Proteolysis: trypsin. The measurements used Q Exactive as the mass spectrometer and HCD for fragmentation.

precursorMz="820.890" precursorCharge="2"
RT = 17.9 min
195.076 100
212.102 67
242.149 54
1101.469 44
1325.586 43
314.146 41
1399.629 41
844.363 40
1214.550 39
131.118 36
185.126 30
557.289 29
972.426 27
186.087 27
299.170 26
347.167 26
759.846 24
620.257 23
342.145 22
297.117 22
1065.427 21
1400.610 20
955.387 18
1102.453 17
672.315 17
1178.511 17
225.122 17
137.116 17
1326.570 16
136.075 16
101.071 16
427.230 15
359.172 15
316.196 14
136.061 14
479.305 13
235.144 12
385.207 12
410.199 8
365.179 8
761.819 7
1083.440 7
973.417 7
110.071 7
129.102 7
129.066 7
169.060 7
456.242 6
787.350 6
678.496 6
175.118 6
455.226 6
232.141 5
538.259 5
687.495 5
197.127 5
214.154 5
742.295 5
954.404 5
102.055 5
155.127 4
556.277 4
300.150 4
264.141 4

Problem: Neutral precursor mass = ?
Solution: M = (m/z − 1.00728) × 2 = 1639.765 Da.

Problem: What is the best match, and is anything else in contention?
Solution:
1. LQGQLEQGDDTAAER[+10.0083] (confident, 99%)

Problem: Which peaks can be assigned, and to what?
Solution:
- 101.071: imm. Q
- 102.055: imm. E
- 185.126: y1
- 186.087: int QG
- 214.154: a2
- 225.122: b2-NH3
- 242.149: b2
- 299.170: b3
- 314.146: int QGQ
- 385.207: y3
- 410.199: b4-NH3
- 427.230: b4
- 456.242: y4
- 557.289: y5
- 672.315: y6
- 787.350: y7
- 844.363: y8
- 954.404: y9-H2O
- 955.387: y9-NH3
- 972.426: y9
- 1101.469: y10
- 1214.550: y11
- 1325.586: y12-NH3
- 1399.629: y13

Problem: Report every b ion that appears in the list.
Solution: b2, b3 and b4.